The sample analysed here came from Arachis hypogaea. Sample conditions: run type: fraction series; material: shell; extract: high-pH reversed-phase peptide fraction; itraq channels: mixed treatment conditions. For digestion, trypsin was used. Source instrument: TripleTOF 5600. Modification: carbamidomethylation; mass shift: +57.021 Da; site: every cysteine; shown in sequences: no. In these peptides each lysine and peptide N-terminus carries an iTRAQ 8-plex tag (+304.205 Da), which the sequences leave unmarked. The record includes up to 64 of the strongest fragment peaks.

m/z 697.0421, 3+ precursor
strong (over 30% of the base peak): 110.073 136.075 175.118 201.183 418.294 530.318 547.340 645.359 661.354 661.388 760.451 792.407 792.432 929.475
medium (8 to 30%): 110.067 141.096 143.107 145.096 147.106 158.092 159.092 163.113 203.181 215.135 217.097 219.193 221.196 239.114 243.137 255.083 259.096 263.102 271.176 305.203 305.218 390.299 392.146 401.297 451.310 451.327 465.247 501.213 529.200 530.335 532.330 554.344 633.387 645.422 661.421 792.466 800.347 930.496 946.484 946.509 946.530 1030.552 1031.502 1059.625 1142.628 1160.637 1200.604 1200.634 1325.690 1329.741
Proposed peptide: IENVEGLTHFDEILR (0.99)
Chemical formula: C86[13C]7H149N24[15N]O29
Explained intensity: 48%
Protein's organism: Arachis hypogaea
Fragment annotation: 110.073 H immonium, 158.092 y1-NH3, 175.118 y1, 239.114 int. TH, 263.102 int. FD, 271.176 y2-NH3, 390.299 a1, 392.146 int. FDE, 418.294 b1, 465.247 y7^2, 501.213 int. THFD, 530.335 y4, 547.340 b2, 633.387 a3, 645.359 y5, 661.388 b3, 760.451 b4, 792.432 y6, 929.475 y7, 946.509 b6, 1030.552 y8, 1142.628 b8-H2O, 1160.637 b8, 1200.634 y10